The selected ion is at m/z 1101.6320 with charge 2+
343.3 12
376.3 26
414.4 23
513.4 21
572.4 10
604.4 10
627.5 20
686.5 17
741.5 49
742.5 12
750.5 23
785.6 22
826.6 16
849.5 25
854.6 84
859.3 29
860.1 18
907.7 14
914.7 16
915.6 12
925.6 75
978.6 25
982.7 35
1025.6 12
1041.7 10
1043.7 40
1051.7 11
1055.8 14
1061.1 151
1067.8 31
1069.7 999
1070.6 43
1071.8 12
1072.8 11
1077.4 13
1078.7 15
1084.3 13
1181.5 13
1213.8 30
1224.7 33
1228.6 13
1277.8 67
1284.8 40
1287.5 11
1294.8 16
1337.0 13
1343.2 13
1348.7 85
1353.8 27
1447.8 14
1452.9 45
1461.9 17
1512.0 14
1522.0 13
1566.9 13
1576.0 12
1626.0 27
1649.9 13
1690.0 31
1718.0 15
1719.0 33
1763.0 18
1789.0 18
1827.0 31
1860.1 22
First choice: [+229.1629]-LAVNNIAGIEEVNM[+15.9949]IK[+229.1629]
Conf.: 99%
Could also be: none found
PTMs: a TMT 6/10/11-plex tag on the N-terminus, oxidation on M14 and a TMT 6/10/11-plex tag on K16
Monoisotopic mass: 2201.2495 Da
Precursor error: -0.0 ppm
Bond coverage: 12 of 15
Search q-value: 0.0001
From protein: Transcription factor BTF3 homolog 4 (BTF3L4, Q96K17)
Protein's organism: Homo sapiens
Measured neutral mass: 2201.249 Da
Fragment assignments: y1+ = 376.3 | b2+ = 414.4 | b3+ = 513.4 | b5+ = 741.5 | b5+ M+1 = 742.5 | y4+ = 750.5 | y5+ = 849.5 | b6+ = 854.6 | b7+ = 925.6 | y6+ = 978.6 | b8+ = 982.7 | a9+ = 1067.8 | b10+ = 1224.7 | y9+ = 1277.8 | y10+ = 1348.7 | b11+ = 1353.8 | b12+ = 1452.9 | b13+ = 1566.9 | y13+ = 1690.0 | b15+ = 1827.0 | y15+ = 1860.1

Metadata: Sample origin: Homo sapiens. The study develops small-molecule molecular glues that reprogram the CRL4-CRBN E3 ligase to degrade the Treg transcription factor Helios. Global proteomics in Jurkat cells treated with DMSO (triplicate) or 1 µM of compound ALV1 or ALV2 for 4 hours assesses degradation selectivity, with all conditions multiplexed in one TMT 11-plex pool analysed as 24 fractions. Experimental condition: run type: fraction series; strain: Jurkat; material: cells; health: T-cell acute lymphoblastic leukemia cell line; time: 4 hours; tmt channels: vehicle (DMSO) x3, ALV1 1 µM, ALV2 1 µM; fraction: 21. Peptides were generated by digestion with trypsin. Instrument used: Orbitrap Fusion Lumos. Fragmentation used: CID. Fragment masses are of low resolution, good to about 0.5 m/z.